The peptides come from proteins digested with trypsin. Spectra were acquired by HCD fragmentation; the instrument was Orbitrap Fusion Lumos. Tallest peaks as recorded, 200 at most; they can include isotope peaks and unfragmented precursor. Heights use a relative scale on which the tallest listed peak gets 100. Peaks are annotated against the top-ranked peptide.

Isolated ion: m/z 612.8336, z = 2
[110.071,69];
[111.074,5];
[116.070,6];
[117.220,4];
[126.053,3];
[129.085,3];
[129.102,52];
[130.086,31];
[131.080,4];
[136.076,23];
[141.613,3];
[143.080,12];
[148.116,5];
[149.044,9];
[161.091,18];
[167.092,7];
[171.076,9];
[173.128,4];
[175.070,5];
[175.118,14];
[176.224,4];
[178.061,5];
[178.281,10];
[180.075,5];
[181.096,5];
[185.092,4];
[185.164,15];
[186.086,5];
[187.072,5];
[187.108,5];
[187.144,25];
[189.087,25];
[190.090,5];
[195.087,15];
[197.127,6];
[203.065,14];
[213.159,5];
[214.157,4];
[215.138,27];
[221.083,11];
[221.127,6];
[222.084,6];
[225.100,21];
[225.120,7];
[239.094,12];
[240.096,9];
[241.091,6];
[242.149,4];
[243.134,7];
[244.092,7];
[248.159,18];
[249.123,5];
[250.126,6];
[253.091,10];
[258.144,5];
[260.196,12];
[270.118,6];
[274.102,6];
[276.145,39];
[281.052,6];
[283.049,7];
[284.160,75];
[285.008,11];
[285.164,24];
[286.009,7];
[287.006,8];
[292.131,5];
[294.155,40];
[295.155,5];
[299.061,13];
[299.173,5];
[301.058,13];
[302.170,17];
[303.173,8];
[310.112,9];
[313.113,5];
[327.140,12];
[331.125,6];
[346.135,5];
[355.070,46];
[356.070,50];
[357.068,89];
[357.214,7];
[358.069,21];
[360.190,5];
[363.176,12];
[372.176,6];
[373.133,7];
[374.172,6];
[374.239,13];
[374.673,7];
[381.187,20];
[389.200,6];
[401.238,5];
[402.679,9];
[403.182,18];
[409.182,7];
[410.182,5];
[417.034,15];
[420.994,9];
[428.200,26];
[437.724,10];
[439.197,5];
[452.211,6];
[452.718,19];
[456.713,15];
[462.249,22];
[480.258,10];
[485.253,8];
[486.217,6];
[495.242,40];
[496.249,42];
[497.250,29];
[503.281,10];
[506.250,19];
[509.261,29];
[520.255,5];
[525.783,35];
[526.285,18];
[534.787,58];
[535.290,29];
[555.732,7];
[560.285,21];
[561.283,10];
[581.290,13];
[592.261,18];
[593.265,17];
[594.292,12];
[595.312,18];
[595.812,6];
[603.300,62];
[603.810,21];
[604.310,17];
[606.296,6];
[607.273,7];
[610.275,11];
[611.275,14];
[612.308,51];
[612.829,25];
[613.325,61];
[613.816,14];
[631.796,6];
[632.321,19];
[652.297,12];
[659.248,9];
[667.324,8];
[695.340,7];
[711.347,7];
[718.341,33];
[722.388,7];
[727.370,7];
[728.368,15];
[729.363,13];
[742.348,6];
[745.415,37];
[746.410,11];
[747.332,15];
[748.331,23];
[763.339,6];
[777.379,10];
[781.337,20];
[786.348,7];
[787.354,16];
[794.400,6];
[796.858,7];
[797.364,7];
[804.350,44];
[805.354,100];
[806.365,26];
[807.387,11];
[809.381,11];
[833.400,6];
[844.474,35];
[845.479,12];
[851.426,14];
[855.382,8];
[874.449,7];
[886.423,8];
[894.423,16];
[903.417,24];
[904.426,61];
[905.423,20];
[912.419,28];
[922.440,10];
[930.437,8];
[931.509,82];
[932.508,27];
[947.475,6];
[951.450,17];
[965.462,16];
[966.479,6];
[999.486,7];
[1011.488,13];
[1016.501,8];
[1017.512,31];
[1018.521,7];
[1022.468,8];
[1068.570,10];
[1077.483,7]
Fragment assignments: 110.071 H immonium, 111.074 H immonium 13C, 129.102 a2, 130.086 y1-17, 260.196 y2, 276.145 b3-18, 294.155 b3, 295.155 b3 13C, 357.214 y3-17, 363.176 b4-18, 372.176 int. IEE, 373.133 int. EEN, 374.239 y3, 381.187 b4, 462.249 b5-18, 480.258 b5, 486.217 int. IEEN, 503.281 y4, 525.783 y9-18^2+, 526.285 y9-18^2+ 13C, 534.787 y9^2+, 535.290 y9^2+ 13C, 612.829 parent^2+, 632.321 y5, 722.388 b7, 745.415 y6, 844.474 y7, 845.479 y7 13C, 851.426 b8, 931.509 y8, 932.508 y8 13C, 965.462 b9, 1068.570 y9
Plausible peptides:
1. GVHSVIEENIK [confident]
Formula: C53H89N15O18
Bonds covered: 8 of 10
Precursor neutral mass: 1223.653 Da
Peptide ends: one end was not made by the enzyme
Residues the ladder does not order: G1-V2, I10-K11